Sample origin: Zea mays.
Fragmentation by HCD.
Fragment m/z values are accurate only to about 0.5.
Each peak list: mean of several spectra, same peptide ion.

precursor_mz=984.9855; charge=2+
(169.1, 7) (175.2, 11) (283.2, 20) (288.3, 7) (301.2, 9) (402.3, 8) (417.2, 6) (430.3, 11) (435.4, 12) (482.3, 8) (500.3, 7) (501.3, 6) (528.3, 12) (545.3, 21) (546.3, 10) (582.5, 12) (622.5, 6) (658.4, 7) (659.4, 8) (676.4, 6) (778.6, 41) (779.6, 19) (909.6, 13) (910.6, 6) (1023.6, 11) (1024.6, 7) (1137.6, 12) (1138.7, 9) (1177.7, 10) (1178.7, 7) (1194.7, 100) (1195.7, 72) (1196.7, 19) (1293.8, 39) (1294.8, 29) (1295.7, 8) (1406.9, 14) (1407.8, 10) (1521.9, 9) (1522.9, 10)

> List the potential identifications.
- EGNFDLVGNNMPVFFIR, 99%

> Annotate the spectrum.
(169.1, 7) [b2-H2O] (175.2, 11) [y1] (283.2, 20) [b3-H2O] (288.3, 7) [y2] (301.2, 9) [b3] (402.3, 8) [?] (417.2, 6) [?] (430.3, 11) [b4-H2O] (435.4, 12) [y3] (482.3, 8) [?] (500.3, 7) [?] (501.3, 6) [?] (528.3, 12) [?] (545.3, 21) [b5-H2O] (546.3, 10) [?] (582.5, 12) [y4] (622.5, 6) [?] (658.4, 7) [b6-H2O] (659.4, 8) [b6-NH3] (676.4, 6) [b6] (778.6, 41) [y6] (779.6, 19) [y6 13C] (909.6, 13) [y7] (910.6, 6) [y7 13C] (1023.6, 11) [y8] (1024.6, 7) [y8 13C] (1137.6, 12) [y9] (1138.7, 9) [y9 13C] (1177.7, 10) [y10-NH3] (1178.7, 7) [y10-NH3 13C] (1194.7, 100) [y10] (1195.7, 72) [y10 13C] (1196.7, 19) [?] (1293.8, 39) [y11] (1294.8, 29) [y11 13C] (1295.7, 8) [?] (1406.9, 14) [y12] (1407.8, 10) [y12 13C] (1521.9, 9) [y13] (1522.9, 10) [y13 13C]

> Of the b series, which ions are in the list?
b3 and b6.

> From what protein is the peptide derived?
Catalase isozyme 1 (CAT1, P18122), residues 130 to 146.

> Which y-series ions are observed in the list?
y1, y2, y3, y4, y6, y7, y8, y9, y10, y11, y12 and y13.